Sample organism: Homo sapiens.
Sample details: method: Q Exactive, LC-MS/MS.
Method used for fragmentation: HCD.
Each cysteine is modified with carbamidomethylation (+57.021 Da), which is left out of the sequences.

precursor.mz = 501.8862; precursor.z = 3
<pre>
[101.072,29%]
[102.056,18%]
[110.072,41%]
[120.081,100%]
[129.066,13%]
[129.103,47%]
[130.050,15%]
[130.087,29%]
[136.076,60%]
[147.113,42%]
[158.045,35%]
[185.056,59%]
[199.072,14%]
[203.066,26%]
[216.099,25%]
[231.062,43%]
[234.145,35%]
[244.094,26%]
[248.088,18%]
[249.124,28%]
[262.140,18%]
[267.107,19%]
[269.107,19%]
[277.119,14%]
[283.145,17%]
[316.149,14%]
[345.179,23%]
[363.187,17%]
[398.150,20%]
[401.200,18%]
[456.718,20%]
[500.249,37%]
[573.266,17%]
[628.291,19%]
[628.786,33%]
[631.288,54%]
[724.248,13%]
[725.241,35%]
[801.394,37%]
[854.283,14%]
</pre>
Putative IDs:
1. N[Deamidated]DQTNEGIMHESK (98%)
Elemental formula: C59H94N18O26S
Error: +4.0 ppm
Protein: Carbamoyl-phosphate synthase [ammonia], mitochondrial (CPS1, P31327)
Explained peaks: y1 = 147.113, y2 = 234.145, y3 = 363.187, y4 = 500.249, y5 = 631.288, y5++ = 316.149, y7 = 801.394, y7++ = 401.200, y10++ = 573.266, b2 = 231.062, y1-H2O = 129.103, y1-NH3 = 130.087, y3-H2O = 345.179, y8-H2O++ = 456.718, y11-H2O++ = 628.291, y11-NH3++ = 628.786, a2 = 203.066, int TN = 216.099, int DQ = 244.094, int HE = 267.107, int MH = 269.107, int MHE = 398.150, immonium Q = 101.072, immonium E = 102.056, immonium H = 110.072